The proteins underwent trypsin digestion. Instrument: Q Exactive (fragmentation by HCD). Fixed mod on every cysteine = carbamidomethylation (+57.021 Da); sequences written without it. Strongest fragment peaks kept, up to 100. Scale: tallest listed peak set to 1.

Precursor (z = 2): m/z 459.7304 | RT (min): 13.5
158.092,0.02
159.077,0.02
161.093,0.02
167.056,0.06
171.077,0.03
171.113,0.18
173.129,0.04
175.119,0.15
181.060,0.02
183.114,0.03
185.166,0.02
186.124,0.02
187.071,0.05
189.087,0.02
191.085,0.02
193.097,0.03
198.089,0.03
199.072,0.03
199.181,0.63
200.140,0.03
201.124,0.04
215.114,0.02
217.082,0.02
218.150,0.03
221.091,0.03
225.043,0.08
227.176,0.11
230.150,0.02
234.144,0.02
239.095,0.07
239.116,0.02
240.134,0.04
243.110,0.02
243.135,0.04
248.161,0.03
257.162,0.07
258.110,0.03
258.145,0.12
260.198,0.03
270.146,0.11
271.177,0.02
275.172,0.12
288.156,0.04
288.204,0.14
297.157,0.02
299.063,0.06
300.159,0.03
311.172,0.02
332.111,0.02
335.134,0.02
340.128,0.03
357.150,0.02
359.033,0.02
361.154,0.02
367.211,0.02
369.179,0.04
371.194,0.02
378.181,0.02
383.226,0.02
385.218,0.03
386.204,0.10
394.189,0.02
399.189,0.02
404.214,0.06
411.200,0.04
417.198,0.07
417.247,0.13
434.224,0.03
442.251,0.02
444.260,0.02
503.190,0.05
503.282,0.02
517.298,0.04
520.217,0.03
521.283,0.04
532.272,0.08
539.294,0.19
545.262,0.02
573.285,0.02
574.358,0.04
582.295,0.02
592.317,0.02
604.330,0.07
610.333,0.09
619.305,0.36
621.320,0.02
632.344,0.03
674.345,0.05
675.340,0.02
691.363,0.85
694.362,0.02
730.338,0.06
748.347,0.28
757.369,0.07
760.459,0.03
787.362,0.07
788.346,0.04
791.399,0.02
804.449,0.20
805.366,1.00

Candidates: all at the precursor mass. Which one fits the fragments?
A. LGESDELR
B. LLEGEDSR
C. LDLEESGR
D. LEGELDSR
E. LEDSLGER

(A)

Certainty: 0.99
Labelled peaks:
- y1, 175.119
- y2, 288.204
- y3, 417.247
- y4, 532.272
- y5, 619.305
- y6, 748.347
- y7, 805.366
- b2, 171.113
- b3, 300.159
- y1-NH3, 158.092
- y2-NH3, 271.177
- y6-H2O, 730.338
- y7-H2O, 787.362
- y7-NH3, 788.346
- b4-H2O, 369.179
- int ESD, 332.111
Likely co-fragmented peptide: YGGGANVM(ox)APGHTK [z=3] - b2 221.091, y2 248.161, b4 335.134, y3 385.218, b6 520.217, y5 539.294, y6 610.333, y7 757.369